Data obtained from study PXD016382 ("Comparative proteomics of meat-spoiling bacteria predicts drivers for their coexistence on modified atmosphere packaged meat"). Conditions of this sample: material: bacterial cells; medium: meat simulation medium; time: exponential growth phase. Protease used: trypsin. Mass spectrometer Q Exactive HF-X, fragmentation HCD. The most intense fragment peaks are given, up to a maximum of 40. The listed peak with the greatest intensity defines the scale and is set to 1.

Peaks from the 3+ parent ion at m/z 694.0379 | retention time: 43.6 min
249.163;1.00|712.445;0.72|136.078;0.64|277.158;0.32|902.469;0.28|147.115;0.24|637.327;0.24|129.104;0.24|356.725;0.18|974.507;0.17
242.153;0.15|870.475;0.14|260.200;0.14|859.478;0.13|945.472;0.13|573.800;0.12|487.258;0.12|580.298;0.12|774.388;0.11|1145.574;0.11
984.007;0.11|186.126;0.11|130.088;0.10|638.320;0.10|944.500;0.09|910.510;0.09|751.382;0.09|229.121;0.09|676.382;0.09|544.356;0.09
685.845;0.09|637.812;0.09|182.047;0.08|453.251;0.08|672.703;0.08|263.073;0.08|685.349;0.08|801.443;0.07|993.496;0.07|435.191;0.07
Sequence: IYSDGKVETIDM[Oxidation]PAANVLK
Certainty: 99%
Formula: C91H150N22O31S; Precursor error: +17.3 ppm; Organism: Carnobacterium maltaromaticum; Neutral mass: 2079.092 Da; Order taken from the database: S3-D4, G5-T9, P13-A14, A15-V17
Fragment annotation: y1 at 147.12, y2 at 260.20, y5 at 544.36, y7 at 712.45, y7++ at 356.73, y8 at 859.48, y9 at 974.51, y15++ at 801.44, y17++ at 902.47, y18++ at 984.01, b2 at 277.16, b9 at 993.50, y1-H2O at 129.10, y1-NH3 at 130.09, y9-CH4SO at 910.51, y17-CH4SO++ at 870.48, a2 at 249.16, p-CH4SO+++ at 672.70, int. GK at 186.13, int. VE at 229.12, int. DM[Oxidation] at 263.07, int. PAANV at 453.25, immonium Y at 136.08